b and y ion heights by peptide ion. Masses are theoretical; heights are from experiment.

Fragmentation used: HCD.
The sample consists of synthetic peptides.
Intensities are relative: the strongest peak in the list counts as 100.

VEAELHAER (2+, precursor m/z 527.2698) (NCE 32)
- 175.1190	13 (y1)
- 229.1183	60 (b2)
- 256.6324	9 (y4++)
- 300.1554	17 (b3)
- 304.1616	6 (y2)
- 313.1745	11 (y5++)
- 375.1987	26 (y3)
- 377.6957	6 (y6++)
- 413.2143	57 (y7++)
- 429.1980	10 (b4)
- 477.7356	36 (y8++)
- 512.2576	53 (y4)
- 542.2820	2 (b5)
- 625.3416	40 (y5)
- 679.3409	4 (b6)
- 750.3781	2 (b7)
- 754.3842	28 (y6)
- 825.4213	100 (y7)
- 879.4207	2 (b8)
- 954.4639	26 (y8)

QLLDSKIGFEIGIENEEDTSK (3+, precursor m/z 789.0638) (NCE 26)
- 147.1128	17 (y1)
- 234.1448	12 (y2)
- 242.1499	27 (b2)
- 335.1925	12 (y3)
- 355.2340	12 (b3)
- 450.2195	15 (y4)
- 557.2930	15 (b5)
- 566.3058	7 (b10++)
- 579.2620	20 (y5)
- 617.7935	15 (y11++)
- 651.3586	10 (b12++)
- 708.3046	15 (y6)
- 822.3476	49 (y7)
- 840.9018	7 (y15++)
- 904.9493	10 (y16++)
- 948.4653	32 (y17++)
- 951.3901	90 (y8)
- 1005.9788	41 (y18++)
- 1062.5208	63 (y19++)
- 1064.4742	24 (y9)
- 1119.0629	12 (y20++)
- 1121.4957	100 (y10)
- 1131.6045	17 (b10)
- 1234.5797	20 (y11)
- 1567.7123	10 (y14)
- 1680.7963	7 (y15)

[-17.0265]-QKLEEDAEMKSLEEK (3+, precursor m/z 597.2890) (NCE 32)
- 147.1128	36 (y1)
- 240.1343	100 (b2)
- 276.1554	47 (y2)
- 353.2183	45 (b3)
- 367.2082	9 (y6++)
- 405.1980	13 (y3)
- 432.7284	27 (y7++)
- 482.2609	19 (b4)
- 497.2497	5 (y8++)
- 518.2820	11 (y4)
- 532.7682	43 (y9++)
- 590.2817	25 (y10++)
- 605.3141	69 (y5)
- 611.3035	10 (b5)
- 636.7925	6 (b11++)
- 654.8030	41 (y11++)
- 719.3243	56 (y12++)
- 726.3304	23 (b6)
- 733.4091	37 (y6)
- 757.8558	10 (b13++)
- 775.8663	54 (y13++)
- 797.3676	11 (b7)
- 864.4495	29 (y7)
- 926.4102	15 (b8)
- 993.4921	10 (y8)
- 1057.4507	8 (b9)
- 1064.5293	6 (y9)
- 1179.5562	8 (y10)
- 1308.5988	6 (y11)

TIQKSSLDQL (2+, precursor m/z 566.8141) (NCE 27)
- 132.1019	18 (y1)
- 215.1390	87 (b2)
- 260.1605	18 (y2)
- 343.1976	17 (b3)
- 375.1874	9 (y3)
- 437.2375	14 (b8++)
- 459.7482	9 (y8++)
- 488.2715	2 (y4)
- 501.2667	17 (b9++)
- 516.2902	6 (y9++)
- 575.3035	2 (y5)
- 645.3566	7 (b6)
- 662.3356	5 (y6)
- 758.4407	19 (b7)
- 790.4305	28 (y7)
- 873.4677	55 (b8)
- 918.4891	100 (y8)
- 1001.5262	18 (b9)
- 1031.5731	1 (y9)

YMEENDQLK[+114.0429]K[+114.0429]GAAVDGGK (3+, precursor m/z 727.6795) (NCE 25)
- 147.1128	2 (y1)
- 261.1557	12 (y3)
- 295.1111	21 (b2)
- 376.1827	8 (y4)
- 424.1537	9 (b3)
- 458.7460	10 (y9++)
- 475.2511	5 (y5)
- 546.2882	7 (y6)
- 553.1963	3 (b4)
- 579.8149	17 (y10++)
- 617.3253	5 (y7)
- 636.3569	8 (y11++)
- 674.3468	31 (y8)
- 700.3862	5 (y12++)
- 754.3459	7 (b10++)
- 757.8997	9 (y13++)
- 782.2662	2 (b6)
- 814.9212	19 (y14++)
- 879.4424	26 (y15++)
- 903.4280	2 (b14++)
- 910.3247	2 (b7)
- 916.4847	14 (y9)
- 943.9637	100 (y16++)
- 960.9415	3 (b15++)
- 1009.4840	23 (y17++)
- 1023.4088	3 (b8)
- 1158.6226	4 (y10)
- 1265.5466	2 (b9)

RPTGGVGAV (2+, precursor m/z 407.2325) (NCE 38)
- 118.0863	64 (y1)
- 189.1234	13 (y2)
- 235.1295	2 (b5++)
- 246.1448	1 (y3)
- 254.1611	4 (b2)
- 284.6637	2 (b6++)
- 313.1745	1 (b7++)
- 412.2303	4 (b4)
- 469.2518	54 (b5)
- 568.3202	12 (b6)
- 625.3416	100 (b7)
- 696.3787	17 (b8)

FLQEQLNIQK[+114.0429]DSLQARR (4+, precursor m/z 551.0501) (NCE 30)
- 175.1190	7 (y1)
- 261.1598	25 (b2)
- 365.7196	22 (y6++)
- 389.2183	8 (b3)
- 423.2330	16 (y7++)
- 443.5846	8 (y10+++)
- 481.5989	4 (y11+++)
- 518.2609	4 (b4)
- 519.2936	8 (y12+++)
- 544.3020	26 (y8++)
- 561.9798	2 (y13+++)
- 604.9940	3 (y14+++)
- 608.3312	70 (y9++)
- 646.3195	6 (b5)
- 647.6802	6 (y15+++)
- 664.8733	55 (y10++)
- 685.3749	4 (y16+++)
- 721.8948	100 (y11++)
- 730.4318	6 (y6)
- 759.4036	3 (b6)
- 778.4368	59 (y12++)
- 842.4661	39 (y13++)
- 906.9874	35 (y14++)

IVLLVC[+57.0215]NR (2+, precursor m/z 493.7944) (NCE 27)
- 175.1190	1 (y1)
- 213.1598	52 (b2)
- 274.6341	1 (y4++)
- 289.1619	2 (y2)
- 326.2438	22 (b3)
- 331.1761	2 (y5++)
- 387.7182	8 (y6++)
- 437.2524	1 (y7++)
- 439.3279	4 (b4)
- 449.1925	17 (y3)
- 548.2609	47 (y4)
- 661.3450	42 (y5)
- 774.4291	100 (y6)
- 873.4975	8 (y7)

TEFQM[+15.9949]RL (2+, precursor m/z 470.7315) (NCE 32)
- 231.0975	73 (b2)
- 288.2030	13 (y2)
- 355.6863	17 (y5++)
- 378.1660	3 (b3)
- 435.2384	28 (y3)
- 563.2970	42 (y4)
- 710.3654	100 (y5)
- 839.4080	12 (y6)